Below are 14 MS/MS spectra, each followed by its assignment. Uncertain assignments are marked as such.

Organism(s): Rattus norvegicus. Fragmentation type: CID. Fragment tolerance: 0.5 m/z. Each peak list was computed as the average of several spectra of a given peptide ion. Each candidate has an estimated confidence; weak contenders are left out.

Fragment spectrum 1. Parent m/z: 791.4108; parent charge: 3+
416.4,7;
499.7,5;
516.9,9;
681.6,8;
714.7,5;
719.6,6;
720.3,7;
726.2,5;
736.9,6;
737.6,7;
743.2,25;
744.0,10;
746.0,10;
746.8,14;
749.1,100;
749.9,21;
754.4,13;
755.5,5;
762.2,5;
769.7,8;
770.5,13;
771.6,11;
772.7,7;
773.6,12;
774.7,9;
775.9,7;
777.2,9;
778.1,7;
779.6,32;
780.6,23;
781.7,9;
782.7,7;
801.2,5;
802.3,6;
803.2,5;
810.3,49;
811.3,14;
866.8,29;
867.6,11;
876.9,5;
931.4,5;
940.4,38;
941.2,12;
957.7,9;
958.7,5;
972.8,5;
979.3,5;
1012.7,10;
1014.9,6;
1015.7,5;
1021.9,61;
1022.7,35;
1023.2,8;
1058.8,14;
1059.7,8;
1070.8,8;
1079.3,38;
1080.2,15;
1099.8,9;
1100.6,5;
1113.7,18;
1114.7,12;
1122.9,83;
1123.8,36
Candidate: KSDYFLPFSAGKRACVGEGLAR [0.90]
Cleavages seen: 8 of 21
Residues whose order the peaks leave open: P7-E18, G19-A21
Peak identities: 416.4: y4, 810.3: y16^2, 866.8: y17^2 +L, 940.4: y18^2 +F, 1021.9: y19^2 +Y, 681.6: y19^3, 1079.3: y20^2 +D, 1122.9: y21^2 +S, 754.4: b6, 1099.8: b21^2, 1012.7: y19-18^2, 1113.7: y21-18^2, 749.1: y21^3 or b13^2, 755.5: b6 M+1

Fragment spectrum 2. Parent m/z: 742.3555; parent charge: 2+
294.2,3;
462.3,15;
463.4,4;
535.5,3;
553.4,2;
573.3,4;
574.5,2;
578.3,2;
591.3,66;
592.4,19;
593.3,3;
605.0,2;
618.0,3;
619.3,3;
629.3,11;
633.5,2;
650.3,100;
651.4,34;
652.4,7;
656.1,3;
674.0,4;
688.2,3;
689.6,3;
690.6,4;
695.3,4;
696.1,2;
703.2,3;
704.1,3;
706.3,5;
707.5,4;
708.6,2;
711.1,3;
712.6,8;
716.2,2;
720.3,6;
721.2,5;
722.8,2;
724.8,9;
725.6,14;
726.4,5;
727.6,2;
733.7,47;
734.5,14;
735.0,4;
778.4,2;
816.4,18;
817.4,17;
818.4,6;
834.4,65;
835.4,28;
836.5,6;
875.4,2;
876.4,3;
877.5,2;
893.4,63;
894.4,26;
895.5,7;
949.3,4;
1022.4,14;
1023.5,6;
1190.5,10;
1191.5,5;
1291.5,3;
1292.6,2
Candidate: HRLQDQDEWTR [0.99]
Cleavages seen: 7 of 10
Residues whose order the peaks leave open: L3-Q4, W9-R11
Peak identities: 462.3: y3 +WTR, 591.3: y4 +E, 706.3: y5 +D, 834.4: y6 +Q, 949.3: y7 +D, 1190.5: y9 +LQ, 674.0: y10^2 +R, 294.2: b2 +HR, 650.3: b5 +LQD, 778.4: b6 +Q, 893.4: b7 +D, 1022.4: b8 +E, 573.3: y4-18, 688.2: y5-18, 816.4: y6-18, 875.4: b7-18, 876.4: b7-17, 1291.5: b10-18, 733.7: parent-18^2, 463.4: y3 M+1, 592.4: y4 M+1, 651.4: b5 M+1, 835.4: y6 M+1, 894.4: b7 M+1, 1023.5: b8 M+1

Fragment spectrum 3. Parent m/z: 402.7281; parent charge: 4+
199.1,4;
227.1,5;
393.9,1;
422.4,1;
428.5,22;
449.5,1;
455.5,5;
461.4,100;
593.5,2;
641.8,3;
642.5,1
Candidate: LIVPSEFKPTSPHR [0.60]; alternatively none of these [0.40]
Peak identities: 641.8: y11^2, 428.5: y11^3, 461.4: y12^3 +V, 227.1: b2 +LI, 199.1: a2

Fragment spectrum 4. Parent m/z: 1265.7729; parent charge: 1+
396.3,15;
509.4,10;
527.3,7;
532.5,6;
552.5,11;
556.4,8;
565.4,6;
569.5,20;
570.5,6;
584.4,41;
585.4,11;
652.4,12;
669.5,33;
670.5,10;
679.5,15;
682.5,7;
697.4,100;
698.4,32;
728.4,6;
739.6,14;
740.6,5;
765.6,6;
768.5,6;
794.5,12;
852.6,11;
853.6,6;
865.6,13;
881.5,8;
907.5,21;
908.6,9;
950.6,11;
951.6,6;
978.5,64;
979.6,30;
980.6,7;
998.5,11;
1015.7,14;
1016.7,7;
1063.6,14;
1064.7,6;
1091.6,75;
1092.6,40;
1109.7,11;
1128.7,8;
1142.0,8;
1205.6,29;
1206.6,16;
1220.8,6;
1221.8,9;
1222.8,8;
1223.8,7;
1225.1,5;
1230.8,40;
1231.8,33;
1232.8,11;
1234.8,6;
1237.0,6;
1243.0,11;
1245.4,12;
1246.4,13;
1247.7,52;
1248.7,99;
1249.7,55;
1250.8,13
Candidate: HIYLGLPIALR [0.99]
Cleavages seen: 10 of 10
Residues whose order the peaks leave open: none
Peak identities: 569.5: y5, 682.5: y6 +L, 739.6: y7 +G, 852.6: y8 +L, 1015.7: y9 +Y, 1128.7: y10 +I, 584.4: b5, 697.4: b6 +L, 794.5: b7 +P, 907.5: b8 +I, 978.5: b9 +A, 1091.6: b10 +L, 679.5: b6-18, 556.4: a5, 669.5: a6, 950.6: a9, 1063.6: a10, 1247.7: parent-18, 1248.7: parent-17, 570.5: y5 M+1, 585.4: b5 M+1, 698.4: b6 M+1, 740.6: y7 M+1, 853.6: y8 M+1, 908.6: b8 M+1, 979.6: b9 M+1, 1016.7: y9 M+1, 1092.6: b10 M+1

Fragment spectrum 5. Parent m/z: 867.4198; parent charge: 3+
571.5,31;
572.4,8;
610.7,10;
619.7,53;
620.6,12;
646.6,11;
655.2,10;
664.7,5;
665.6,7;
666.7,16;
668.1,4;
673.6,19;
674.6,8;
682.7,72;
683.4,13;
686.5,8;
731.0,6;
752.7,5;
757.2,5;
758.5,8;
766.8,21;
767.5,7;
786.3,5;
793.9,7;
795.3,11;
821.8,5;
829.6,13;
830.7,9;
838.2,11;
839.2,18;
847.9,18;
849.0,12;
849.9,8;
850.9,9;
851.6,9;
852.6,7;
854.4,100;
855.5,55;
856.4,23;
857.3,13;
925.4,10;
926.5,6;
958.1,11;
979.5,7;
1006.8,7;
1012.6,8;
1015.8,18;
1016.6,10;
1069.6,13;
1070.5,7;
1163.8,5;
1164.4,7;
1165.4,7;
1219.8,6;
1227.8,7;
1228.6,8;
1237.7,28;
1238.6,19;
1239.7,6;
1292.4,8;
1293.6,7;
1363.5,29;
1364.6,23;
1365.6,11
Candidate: NASAEHLQQGQQAPAGSAPADPQAQK [0.99]
Cleavages seen: 13 of 25
Residues whose order the peaks leave open: N1-Q8, G10-Q12, P19-A20, P22-A24
Peak identities: 571.5: y5, 686.5: y6 +D, 854.4: y8 +PA, 925.4: y9 +A, 1012.6: y10 +S, 1069.6: y11 +G, 1237.7: y13 +PA, 619.7: y13^2, 655.2: y14^2 +A, 851.6: b8, 979.5: b9 +Q, 1363.5: b13, 682.7: b13^2, 731.0: b14^2 +P, 766.8: b15^2 +A, 795.3: b16^2 +G, 958.1: b20^2, 1015.8: b21^2 +D, 1163.8: b24^2 +PQA, 1227.8: b25^2 +Q, 673.6: b13-18^2, 829.6: b17-18^2 or y25^3, 572.4: y5 M+1, 855.5: y8 M+1, 926.5: y9 M+1, 1070.5: y11 M+1, 1238.6: y13 M+1, 1364.6: b13 M+1

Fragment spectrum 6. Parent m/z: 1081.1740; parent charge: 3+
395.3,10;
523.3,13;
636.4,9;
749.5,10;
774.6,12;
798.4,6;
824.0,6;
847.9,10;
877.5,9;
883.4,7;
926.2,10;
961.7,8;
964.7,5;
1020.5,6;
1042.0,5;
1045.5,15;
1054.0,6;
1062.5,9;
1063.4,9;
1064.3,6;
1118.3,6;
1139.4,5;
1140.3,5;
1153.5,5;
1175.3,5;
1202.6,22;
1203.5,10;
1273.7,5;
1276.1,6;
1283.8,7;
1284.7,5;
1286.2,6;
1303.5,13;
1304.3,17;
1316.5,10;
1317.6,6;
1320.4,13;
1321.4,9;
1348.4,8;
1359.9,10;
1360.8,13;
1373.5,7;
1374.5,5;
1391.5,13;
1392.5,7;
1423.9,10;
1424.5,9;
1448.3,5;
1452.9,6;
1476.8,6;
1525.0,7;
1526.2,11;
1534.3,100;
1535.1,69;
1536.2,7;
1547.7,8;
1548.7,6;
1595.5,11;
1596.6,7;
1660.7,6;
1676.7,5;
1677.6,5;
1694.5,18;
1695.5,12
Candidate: M[Oxidation]VNSVEGC[Carbamidomethyl]AGDALAGFVAC[Carbamidomethyl]NPDLQLLQGYR [0.99]
Cleavages seen: 18 of 29
Residues whose order the peaks leave open: M1-V5, G7-C8, G10-L13, G15-F16, P21-L23
Peak identities: 395.3: y3 +GYR, 523.3: y4 +Q, 636.4: y5 +L, 749.5: y6 +L, 877.5: y7 +Q, 1202.6: y10 +PDL, 1316.5: y11 +N, 1476.8: y12 +C[Carbamidomethyl], 1547.7: y13 +A, 774.6: y13^2, 824.0: y14^2 +V, 926.2: y16^2 +GF, 961.7: y17^2 +A, 1139.4: y21^2, 1175.3: y22^2 +A, 1283.8: y24^2 +GC[Carbamidomethyl], 1348.4: y25^2 +E, 1320.4: b13, 1391.5: b14 +A, 1595.5: b16 +GF, 798.4: b16^2, 1694.5: b17 +V, 847.9: b17^2, 883.4: b18^2 +A, 1020.5: b20^2 +C[Carbamidomethyl]N, 1359.9: b26^2, 1423.9: b27^2 +Q, 1452.9: b28^2 +G, 1534.3: b29^2 +Y, 1118.3: b11-18, 1373.5: b14-18, 1676.7: b17-18, 1303.5: b25^2 or b13-17, 1203.5: y10 M+1, 1317.6: y11 M+1, 1321.4: b13 M+1, 1392.5: b14 M+1, 1548.7: y13 M+1, 1596.6: b16 M+1, 1677.6: b17-18 M+1, 1695.5: b17 M+1

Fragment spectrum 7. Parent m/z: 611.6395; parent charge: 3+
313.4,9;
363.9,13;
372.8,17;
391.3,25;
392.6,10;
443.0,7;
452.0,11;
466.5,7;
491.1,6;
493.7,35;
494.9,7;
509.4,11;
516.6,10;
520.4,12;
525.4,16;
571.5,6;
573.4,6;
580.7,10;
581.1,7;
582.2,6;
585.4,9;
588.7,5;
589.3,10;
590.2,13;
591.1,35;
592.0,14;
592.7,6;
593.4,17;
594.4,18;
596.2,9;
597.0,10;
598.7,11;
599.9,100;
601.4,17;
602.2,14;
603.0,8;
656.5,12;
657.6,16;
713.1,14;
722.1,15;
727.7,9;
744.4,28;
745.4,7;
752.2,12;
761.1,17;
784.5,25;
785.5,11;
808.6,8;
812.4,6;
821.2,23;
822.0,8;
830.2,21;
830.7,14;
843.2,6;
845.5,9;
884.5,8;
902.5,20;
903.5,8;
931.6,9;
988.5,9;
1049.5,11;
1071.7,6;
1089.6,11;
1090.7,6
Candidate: GVRPVFQFGTHSESER [0.99]
Cleavages seen: 9 of 15
Residues whose order the peaks leave open: G1-R3, P4-V5, H11-S12, S14-R16
Peak identities: 391.3: y3 +SER, 520.4: y4 +E, 744.4: y6 +HS, 372.8: y6^2, 845.5: y7 +T, 902.5: y8 +G, 452.0: y8^2, 1049.5: y9 +F, 525.4: y9^2, 761.1: y13^2, 313.4: b3 +GVR, 509.4: b5 +PV, 656.5: b6 +F, 784.5: b7 +Q, 931.6: b8 +F, 466.5: b8^2, 1089.6: b10 +GT, 657.6: b12^2 +HS, 722.1: b13^2 +E, 884.5: y8-18, 1071.7: b10-18, 589.3: y5-18 or y10^2, 830.2: b15^2 or y14-18^2, 745.4: y6 M+1, 785.5: b7 M+1, 903.5: y8 M+1, 1090.7: b10 M+1

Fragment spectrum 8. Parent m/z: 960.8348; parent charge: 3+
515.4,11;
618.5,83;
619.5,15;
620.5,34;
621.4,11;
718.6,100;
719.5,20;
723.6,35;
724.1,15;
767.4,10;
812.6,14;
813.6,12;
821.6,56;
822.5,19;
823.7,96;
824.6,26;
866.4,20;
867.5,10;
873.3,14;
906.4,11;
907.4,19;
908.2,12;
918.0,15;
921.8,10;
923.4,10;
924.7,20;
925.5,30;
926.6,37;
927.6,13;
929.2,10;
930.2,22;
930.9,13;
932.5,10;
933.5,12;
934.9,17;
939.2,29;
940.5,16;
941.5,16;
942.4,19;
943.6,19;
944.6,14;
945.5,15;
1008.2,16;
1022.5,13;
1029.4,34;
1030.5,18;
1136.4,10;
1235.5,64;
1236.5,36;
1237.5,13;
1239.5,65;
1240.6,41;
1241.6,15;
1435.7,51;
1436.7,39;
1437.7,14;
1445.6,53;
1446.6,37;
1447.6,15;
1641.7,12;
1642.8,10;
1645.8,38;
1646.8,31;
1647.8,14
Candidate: HMVDVGQVGVNVPIPVPLPMFSFTGSR [0.90]
Cleavages seen: 10 of 26
Residues whose order the peaks leave open: H1-Q7, P13-I14, P15-V16, P17-L18, M20-R27
Peak identities: 932.5: y8, 1029.4: y9 +P, 515.4: y9^2, 1239.5: y11 +PL, 620.5: y11^2, 1435.7: y13 +PV, 718.6: y13^2, 1645.8: y15 +PI, 823.7: y15^2, 873.3: y16^2 +V, 930.2: y17^2 +N, 1008.2: y19^2 +GV, 767.4: b7, 866.4: b8 +V, 923.4: b9 +G, 1022.5: b10 +V, 1136.4: b11 +N, 1235.5: b12 +V, 618.5: b12^2, 1445.6: b14 +PI, 723.6: b14^2, 1641.7: b16 +PV, 821.6: b16^2, 926.6: b18^2 +PL, 906.4: b9-17, 812.6: b16-18^2, 867.5: b8 M+1, 1030.5: y9 M+1, 1236.5: b12 M+1, 1240.6: y11 M+1, 1436.7: y13 M+1, 1446.6: b14 M+1, 1642.8: b16 M+1, 1646.8: y15 M+1

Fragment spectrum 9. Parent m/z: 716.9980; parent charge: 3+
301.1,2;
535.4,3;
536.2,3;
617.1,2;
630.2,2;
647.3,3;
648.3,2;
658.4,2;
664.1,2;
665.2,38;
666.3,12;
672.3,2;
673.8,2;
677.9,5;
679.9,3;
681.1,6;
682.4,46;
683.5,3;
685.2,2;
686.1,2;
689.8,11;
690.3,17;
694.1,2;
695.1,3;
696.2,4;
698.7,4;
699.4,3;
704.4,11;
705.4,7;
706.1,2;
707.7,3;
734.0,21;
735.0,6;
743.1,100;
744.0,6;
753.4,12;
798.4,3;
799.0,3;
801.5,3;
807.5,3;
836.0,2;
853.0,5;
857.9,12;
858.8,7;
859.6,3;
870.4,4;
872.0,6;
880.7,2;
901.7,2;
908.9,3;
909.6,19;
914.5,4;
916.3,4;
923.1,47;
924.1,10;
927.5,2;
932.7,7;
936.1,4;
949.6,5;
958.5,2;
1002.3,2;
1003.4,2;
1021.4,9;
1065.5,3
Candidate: LFQFEPPGTESYSMDSVSK [0.99]
Cleavages seen: 6 of 18
Residues whose order the peaks leave open: L1-F4, P6-E10, S11-Y12, S13-M14, D15-S16, V17-K19
Peak identities: 535.4: y5, 753.4: y7 +SM, 1003.4: y9 +SY, 743.1: y14^2, 807.5: y15^2 +E, 536.2: b4, 665.2: b5 +E, 908.9: b16^2, 647.3: b5-18, 689.8: b12-18^2

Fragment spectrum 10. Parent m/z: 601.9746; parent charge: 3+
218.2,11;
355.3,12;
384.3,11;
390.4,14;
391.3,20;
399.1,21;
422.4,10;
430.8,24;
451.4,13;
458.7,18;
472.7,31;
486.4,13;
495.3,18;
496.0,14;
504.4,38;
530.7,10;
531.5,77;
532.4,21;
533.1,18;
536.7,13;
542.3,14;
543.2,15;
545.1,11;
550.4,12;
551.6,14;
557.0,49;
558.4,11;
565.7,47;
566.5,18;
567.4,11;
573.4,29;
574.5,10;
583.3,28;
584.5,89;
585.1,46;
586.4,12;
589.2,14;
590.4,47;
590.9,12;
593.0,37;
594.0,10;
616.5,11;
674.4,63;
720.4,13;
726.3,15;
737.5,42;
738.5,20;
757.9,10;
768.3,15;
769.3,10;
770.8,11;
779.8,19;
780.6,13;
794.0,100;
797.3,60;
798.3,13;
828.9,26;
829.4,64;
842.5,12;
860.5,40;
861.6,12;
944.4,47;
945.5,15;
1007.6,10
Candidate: MADRSLEGM[Oxidation]ALPLEVR [0.90]
Cleavages seen: 4 of 15
Residues whose order the peaks leave open: M1-L6, E7-G8, L11-R16
Peak identities: 726.3: y6, 797.3: y7 +A, 944.4: y8 +M[Oxidation], 472.7: y8^2, 565.7: y10^2 +EG, 674.4: b6, 860.5: b8 +EG, 430.8: b8^2, 1007.6: b9 +M[Oxidation], 504.4: b9^2, 543.2: b5-18, 495.3: b9-18^2, 798.3: y7 M+1, 861.6: b8 M+1, 945.5: y8 M+1

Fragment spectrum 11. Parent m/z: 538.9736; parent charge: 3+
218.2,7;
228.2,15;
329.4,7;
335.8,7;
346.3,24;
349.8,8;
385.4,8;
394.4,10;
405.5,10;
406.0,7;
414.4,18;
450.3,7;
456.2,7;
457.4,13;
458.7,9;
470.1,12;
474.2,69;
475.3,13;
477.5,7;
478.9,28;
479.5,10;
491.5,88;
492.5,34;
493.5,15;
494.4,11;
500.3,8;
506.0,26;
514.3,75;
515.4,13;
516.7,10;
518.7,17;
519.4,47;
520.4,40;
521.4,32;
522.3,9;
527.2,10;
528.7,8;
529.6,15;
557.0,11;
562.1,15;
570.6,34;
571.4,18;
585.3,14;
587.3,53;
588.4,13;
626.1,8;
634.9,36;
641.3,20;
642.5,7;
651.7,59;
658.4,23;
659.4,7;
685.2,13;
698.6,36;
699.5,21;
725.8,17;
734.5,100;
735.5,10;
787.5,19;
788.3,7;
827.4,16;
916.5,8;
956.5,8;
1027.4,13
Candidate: NKLTELEEALQKAK [0.99]
Cleavages seen: 7 of 13
Residues whose order the peaks leave open: N1-L6, A13-K14
Peak identities: 218.2: y2 +AK, 346.3: y3 +K, 474.2: y4 +Q, 587.3: y5 +L, 658.4: y6 +A, 787.5: y7 +E, 394.4: y7^2, 916.5: y8 +E, 479.5: b8^2, 456.2: y4-18, 385.4: y7-18^2, 458.7: y8^2 or y12^3, 475.3: y4 M+1, 588.4: y5 M+1, 659.4: y6 M+1

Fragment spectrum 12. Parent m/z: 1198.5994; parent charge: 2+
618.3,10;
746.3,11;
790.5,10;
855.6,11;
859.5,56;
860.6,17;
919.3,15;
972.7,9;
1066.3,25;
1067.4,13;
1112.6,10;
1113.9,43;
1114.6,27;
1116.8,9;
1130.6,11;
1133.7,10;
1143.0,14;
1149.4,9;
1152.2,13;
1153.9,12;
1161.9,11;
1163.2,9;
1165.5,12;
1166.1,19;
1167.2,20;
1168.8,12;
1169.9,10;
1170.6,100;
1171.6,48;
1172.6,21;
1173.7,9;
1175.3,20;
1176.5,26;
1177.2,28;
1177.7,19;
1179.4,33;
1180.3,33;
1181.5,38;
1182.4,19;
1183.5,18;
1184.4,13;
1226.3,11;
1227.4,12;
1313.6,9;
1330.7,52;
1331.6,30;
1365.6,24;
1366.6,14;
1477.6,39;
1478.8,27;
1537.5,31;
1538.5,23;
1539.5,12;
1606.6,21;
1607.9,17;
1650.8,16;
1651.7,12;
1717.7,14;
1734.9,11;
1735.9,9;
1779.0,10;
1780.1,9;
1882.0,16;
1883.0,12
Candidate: IGKSEFQEFC[Carbamidomethyl]PTILQQLDSR [0.99]
Cleavages seen: 10 of 19
Residues whose order the peaks leave open: I1-G2, K3-E5, P11-I13, Q16-R20
Peak identities: 618.3: y5, 746.3: y6 +Q, 859.5: y7 +L, 1170.6: y10 +PTI, 1330.7: y11 +C[Carbamidomethyl], 1477.6: y12 +F, 1606.6: y13 +E, 1734.9: y14 +Q, 1882.0: y15 +F, 1113.9: y18^2 +KSE, 790.5: b7, 919.3: b8 +E, 1066.3: b9 +F, 1226.3: b10 +C[Carbamidomethyl], 1537.5: b13 +PTI, 1650.8: b14 +L, 1313.6: y11-17, 1717.7: y14-17, 860.6: y7 M+1, 1067.4: b9 M+1, 1171.6: y10 M+1, 1331.6: y11 M+1, 1538.5: b13 M+1, 1651.7: b14 M+1, 1735.9: y14 M+1, 1883.0: y15 M+1

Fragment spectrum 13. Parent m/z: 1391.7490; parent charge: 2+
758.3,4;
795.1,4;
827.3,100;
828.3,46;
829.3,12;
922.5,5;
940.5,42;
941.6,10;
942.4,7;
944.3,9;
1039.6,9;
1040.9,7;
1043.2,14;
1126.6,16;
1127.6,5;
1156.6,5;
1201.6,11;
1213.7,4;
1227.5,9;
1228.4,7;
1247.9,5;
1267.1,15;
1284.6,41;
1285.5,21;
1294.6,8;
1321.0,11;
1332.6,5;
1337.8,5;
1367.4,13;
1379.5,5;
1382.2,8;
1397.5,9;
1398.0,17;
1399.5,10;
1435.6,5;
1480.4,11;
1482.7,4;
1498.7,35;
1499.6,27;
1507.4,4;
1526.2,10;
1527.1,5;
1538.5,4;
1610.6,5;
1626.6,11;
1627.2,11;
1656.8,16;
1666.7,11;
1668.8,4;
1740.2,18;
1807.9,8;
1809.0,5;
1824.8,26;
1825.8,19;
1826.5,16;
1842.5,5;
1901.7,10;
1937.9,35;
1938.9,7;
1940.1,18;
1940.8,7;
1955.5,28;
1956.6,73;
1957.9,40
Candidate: LEC[Carbamidomethyl]EILGEVLTQLGTSVLPAEELLR [0.99]
Cleavages seen: 10 of 24
Residues whose order the peaks leave open: L1-L6, G7-E8, V9-L10, T11-Q12, P19-R25
Peak identities: 827.3: y7, 940.5: y8 +L, 1039.6: y9 +V, 1126.6: y10 +S, 1227.5: y11 +T, 1284.6: y12 +G, 1398.0: y13 +L, 758.3: b6, 944.3: b8 +GE, 1156.6: b10 +VL, 1498.7: b13 +TQL, 1656.8: b15 +GT, 922.5: y8-18, 1824.8: b17-18, 1937.9: b18-18, 828.3: y7 M+1, 941.6: y8 M+1, 1127.6: y10 M+1, 1228.4: y11 M+1, 1285.5: y12 M+1, 1499.6: b13 M+1, 1825.8: b17-18 M+1

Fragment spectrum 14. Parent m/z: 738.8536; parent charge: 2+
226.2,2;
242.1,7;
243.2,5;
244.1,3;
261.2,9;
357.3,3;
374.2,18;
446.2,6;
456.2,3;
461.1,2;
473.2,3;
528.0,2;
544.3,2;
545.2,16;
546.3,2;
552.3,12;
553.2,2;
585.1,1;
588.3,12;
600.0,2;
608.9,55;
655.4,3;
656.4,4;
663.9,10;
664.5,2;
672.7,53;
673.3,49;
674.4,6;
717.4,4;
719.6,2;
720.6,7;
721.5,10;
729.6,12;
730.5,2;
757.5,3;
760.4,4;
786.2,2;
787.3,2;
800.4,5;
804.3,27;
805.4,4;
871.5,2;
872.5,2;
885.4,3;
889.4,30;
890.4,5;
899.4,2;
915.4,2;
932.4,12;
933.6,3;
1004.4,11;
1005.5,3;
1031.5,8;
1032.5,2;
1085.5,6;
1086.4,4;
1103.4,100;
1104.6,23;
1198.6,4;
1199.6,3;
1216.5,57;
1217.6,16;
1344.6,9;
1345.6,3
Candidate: LM[Oxidation]GQVQSEDVLQN [0.98]
Cleavages seen: 9 of 12
Residues whose order the peaks leave open: L1-M2, G3-Q4, L11-Q12
Peak identities: 374.2: y3 +LQN, 473.2: y4 +V, 588.3: y5 +D, 717.4: y6 +E, 804.3: y7 +S, 932.4: y8 +Q, 1031.5: y9 +V, 1216.5: y11 +GQ, 446.2: b4, 545.2: b5 +V, 673.3: b6 +Q, 760.4: b7 +S, 889.4: b8 +E, 1004.4: b9 +D, 1103.4: b10 +V, 1344.6: b12 +LQ, 456.2: y4-17, 915.4: y8-17, 655.4: b6-18, 656.4: b6-17, 871.5: b8-18, 1085.5: b10-18, 261.2: y2 or b2, 729.6: parent-18^2, 546.3: b5 M+1, 674.4: b6 M+1, 805.4: y7 M+1, 890.4: b8 M+1, 933.6: y8 M+1, 1005.5: b9 M+1, 1032.5: y9 M+1, 1104.6: b10 M+1, 1217.6: y11 M+1